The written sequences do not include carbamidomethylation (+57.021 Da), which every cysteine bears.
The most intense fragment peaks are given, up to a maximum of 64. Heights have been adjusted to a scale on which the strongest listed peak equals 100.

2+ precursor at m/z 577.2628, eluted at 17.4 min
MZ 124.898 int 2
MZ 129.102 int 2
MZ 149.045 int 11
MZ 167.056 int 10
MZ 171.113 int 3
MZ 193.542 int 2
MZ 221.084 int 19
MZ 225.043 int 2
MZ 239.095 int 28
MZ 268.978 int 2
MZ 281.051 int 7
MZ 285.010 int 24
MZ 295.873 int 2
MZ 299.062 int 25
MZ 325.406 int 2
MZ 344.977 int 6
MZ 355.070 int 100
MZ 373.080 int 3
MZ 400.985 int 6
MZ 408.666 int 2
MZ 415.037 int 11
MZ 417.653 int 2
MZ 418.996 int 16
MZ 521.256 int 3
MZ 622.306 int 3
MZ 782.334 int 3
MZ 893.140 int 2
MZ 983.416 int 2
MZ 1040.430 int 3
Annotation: 521.256 y5+; 622.306 y6+ +T; 782.334 y7+ +C; 983.416 y9+ +SN; 1040.430 y10+ +G; 171.113 b2+ +LG; 129.102 y1-H2O+
Call: LGSNCTGTSEK
Assignment confidence: 0.90
Formula: C44H76N14O20S
Calculated mass: 1152.5081 Da
Bond coverage: 5 of 10
Organism: Entamoeba histolytica
Measured neutral mass: 1152.511 Da
Residues whose order the peaks leave open: S3-N4, G7-K11

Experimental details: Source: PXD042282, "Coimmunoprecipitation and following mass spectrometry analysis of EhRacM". The biological source of the sample is Entamoeba histolytica HM-1:IMSS. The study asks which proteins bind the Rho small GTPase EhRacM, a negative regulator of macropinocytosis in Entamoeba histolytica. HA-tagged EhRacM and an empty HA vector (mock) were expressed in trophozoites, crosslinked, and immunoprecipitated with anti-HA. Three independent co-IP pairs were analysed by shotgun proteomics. Recorded for this sample: strain: HM-1:IMSS; material: trophozoites; genotype: empty vector (pEhEx-HA mock); treatment: DSP crosslinking; medium: BIS medium; extract: anti-HA co-immunoprecipitation eluate. Digest: trypsin. Measured on Orbitrap Fusion Lumos.